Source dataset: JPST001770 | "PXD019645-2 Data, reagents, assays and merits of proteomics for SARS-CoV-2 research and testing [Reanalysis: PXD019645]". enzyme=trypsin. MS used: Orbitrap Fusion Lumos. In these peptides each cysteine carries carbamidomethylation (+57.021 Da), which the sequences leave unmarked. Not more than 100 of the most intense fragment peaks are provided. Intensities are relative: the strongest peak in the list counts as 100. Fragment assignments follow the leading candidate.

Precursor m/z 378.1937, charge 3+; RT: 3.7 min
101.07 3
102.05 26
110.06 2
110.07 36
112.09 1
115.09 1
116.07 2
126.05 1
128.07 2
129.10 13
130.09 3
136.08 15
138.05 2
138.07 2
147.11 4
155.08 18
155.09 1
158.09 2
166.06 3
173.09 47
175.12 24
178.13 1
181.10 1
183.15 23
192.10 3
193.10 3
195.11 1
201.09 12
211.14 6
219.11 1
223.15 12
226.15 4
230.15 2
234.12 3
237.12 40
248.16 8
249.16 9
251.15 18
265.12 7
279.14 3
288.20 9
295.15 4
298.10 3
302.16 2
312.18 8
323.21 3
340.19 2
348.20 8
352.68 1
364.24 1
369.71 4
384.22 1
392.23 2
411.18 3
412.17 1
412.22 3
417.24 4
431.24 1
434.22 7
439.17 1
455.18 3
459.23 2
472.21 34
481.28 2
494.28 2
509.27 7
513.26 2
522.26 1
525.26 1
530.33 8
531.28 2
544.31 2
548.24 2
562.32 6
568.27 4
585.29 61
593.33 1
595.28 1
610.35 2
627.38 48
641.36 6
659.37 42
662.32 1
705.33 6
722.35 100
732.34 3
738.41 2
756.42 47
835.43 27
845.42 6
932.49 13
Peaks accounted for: 722.35 -> y5, 585.29 -> y4, 173.09 -> a2, 110.07 -> immonium H, 472.21 -> y3, 835.43 -> y6, 102.05 -> immonium E, 175.12 -> y1, 183.15 -> int. PL-CO, 251.15 -> int. LH, 932.49 -> y7, 201.09 -> b2, 223.15 -> int. LH-CO, 348.20 -> int. PLH, 312.18 -> y2, 705.33 -> y5-NH3, 211.14 -> int. PL, 568.27 -> y4-NH3, 295.15 -> y2-NH3, 455.18 -> y3-NH3, 298.10 -> int. CH, 411.18 -> int. HLC, 158.09 -> y1-NH3, 340.19 -> int. EPL, 548.24 -> int. HLCH, 522.26 -> y8-H2O^2, 112.09 -> immonium R-NH3, 364.24 -> int. LHL
What it could be:
1) AEPLHLCHR: very high, 99%
Modifications: only the fixed ones; Molecular formula: C48H77N17O13S; Calculated monoisotopic mass: 1131.5607 Da; Precursor error: -1.3 ppm; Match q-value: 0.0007; Precursor neutral mass: 1131.559 Da; Order not shown by the fragments: A1-E2